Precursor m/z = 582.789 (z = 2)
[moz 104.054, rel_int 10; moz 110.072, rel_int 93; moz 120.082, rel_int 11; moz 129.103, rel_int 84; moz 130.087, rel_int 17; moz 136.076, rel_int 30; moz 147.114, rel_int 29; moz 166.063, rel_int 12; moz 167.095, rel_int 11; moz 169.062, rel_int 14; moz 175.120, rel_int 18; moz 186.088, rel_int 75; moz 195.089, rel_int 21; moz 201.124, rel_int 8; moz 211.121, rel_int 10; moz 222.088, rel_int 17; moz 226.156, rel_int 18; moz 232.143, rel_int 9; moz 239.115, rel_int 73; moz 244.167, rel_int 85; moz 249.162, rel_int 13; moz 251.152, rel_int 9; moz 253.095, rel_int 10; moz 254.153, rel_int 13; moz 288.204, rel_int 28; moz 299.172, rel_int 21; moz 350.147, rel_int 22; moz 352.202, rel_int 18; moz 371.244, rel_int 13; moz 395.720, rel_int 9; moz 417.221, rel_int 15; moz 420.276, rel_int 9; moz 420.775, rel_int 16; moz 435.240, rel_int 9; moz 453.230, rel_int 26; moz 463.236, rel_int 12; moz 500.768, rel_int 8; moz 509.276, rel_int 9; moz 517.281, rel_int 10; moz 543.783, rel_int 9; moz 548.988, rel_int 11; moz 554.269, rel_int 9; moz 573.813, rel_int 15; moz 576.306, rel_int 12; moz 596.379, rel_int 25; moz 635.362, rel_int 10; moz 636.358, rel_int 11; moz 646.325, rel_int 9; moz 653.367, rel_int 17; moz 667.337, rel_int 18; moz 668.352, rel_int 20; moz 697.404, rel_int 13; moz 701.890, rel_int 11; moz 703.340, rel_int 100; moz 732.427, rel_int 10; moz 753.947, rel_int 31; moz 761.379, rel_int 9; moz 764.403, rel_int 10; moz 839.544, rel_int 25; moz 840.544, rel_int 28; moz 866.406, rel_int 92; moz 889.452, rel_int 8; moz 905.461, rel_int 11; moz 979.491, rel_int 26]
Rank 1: ANLYGENDIR
Certainty: 99%
Modifications: none
Intensity explained: 29%
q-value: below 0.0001
Taxon: Acididesulfobacillus acetoxydans
Observed mass: 1163.563 Da
Order not shown by the fragments: A1-N2, N7-D8
Fragment ions: imm(Y) at 136.076 | b2-NH3 at 169.062 | y1 at 175.120 | b2 at 186.088 | y2 at 288.204 | b3 at 299.172 | y4 at 517.281 | y5 at 646.325 | y6 at 703.340 | y7 at 866.406 | y8 at 979.491

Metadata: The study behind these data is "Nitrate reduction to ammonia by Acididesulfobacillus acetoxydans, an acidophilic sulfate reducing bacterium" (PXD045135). The sample material stems from Acididesulfobacillus acetoxydans. Sample conditions: strain: DSM 29876; material: cells; medium: anoxic basal medium with glycerol and yeast extract; time: mid-exponential phase; treatment: nitrate as electron acceptor (20 mM nitrate). The protease used was trypsin. Mass spectrometer Orbitrap Exploris 480, fragmentation HCD.